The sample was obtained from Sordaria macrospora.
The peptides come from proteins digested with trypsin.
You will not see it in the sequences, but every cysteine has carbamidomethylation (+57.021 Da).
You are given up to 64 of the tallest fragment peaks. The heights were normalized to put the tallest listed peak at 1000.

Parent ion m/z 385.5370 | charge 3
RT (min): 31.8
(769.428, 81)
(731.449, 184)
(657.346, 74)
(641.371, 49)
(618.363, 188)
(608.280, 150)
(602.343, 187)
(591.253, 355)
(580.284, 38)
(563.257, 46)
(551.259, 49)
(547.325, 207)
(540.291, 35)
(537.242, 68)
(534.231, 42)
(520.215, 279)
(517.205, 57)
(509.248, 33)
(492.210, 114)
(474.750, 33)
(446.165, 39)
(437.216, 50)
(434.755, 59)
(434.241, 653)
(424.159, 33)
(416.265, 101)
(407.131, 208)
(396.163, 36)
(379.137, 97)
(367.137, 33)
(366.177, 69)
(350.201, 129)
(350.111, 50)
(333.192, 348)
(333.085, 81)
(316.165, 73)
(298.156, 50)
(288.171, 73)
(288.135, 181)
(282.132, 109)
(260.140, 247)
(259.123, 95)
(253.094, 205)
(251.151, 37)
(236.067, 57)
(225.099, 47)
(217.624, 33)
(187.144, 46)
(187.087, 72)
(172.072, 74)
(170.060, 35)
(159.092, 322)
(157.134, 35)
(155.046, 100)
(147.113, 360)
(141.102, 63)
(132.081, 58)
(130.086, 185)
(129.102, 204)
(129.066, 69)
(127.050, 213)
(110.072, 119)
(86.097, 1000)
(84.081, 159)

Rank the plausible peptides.
1) GNDHLAITWK	99%

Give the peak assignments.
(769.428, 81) unknown
(731.449, 184) y6
(657.346, 74) unknown
(641.371, 49) unknown
(618.363, 188) y5
(608.280, 150) b6
(602.343, 187) unknown
(591.253, 355) b6-NH3
(580.284, 38) a6
(563.257, 46) unknown
(551.259, 49) unknown
(547.325, 207) y4
(540.291, 35) y9-H2O^2
(537.242, 68) b5
(534.231, 42) unknown
(520.215, 279) b5-NH3
(517.205, 57) unknown
(509.248, 33) a5
(492.210, 114) unknown
(474.750, 33) unknown
(446.165, 39) unknown
(437.216, 50) internal-DHLA
(434.755, 59) y7^2
(434.241, 653) y3
(424.159, 33) b4
(416.265, 101) unknown
(407.131, 208) b4-NH3
(396.163, 36) a4
(379.137, 97) unknown
(367.137, 33) internal-NDH
(366.177, 69) internal-DHL
(350.201, 129) unknown
(350.111, 50) unknown
(333.192, 348) y2
(333.085, 81) unknown
(316.165, 73) y2-NH3
(298.156, 50) unknown
(288.171, 73) unknown
(288.135, 181) internal-TW
(282.132, 109) unknown
(260.140, 247) internal-TW-CO
(259.123, 95) unknown
(253.094, 205) internal-DH
(251.151, 37) internal-HL
(236.067, 57) unknown
(225.099, 47) internal-DH-CO
(217.624, 33) y3^2
(187.144, 46) unknown
(187.087, 72) unknown
(172.072, 74) b2
(170.060, 35) unknown
(159.092, 322) immonium W
(157.134, 35) unknown
(155.046, 100) b2-NH3
(147.113, 360) y1
(141.102, 63) unknown
(132.081, 58) unknown
(130.086, 185) y1-NH3
(129.102, 204) y1-H2O
(129.066, 69) unknown
(127.050, 213) unknown
(110.072, 119) immonium H
(86.097, 1000) immonium L/I
(84.081, 159) immonium K-NH3

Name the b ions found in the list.
b2, b4, b5 and b6.

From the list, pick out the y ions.
y1, y2, y3, y4, y5, y6 and y7.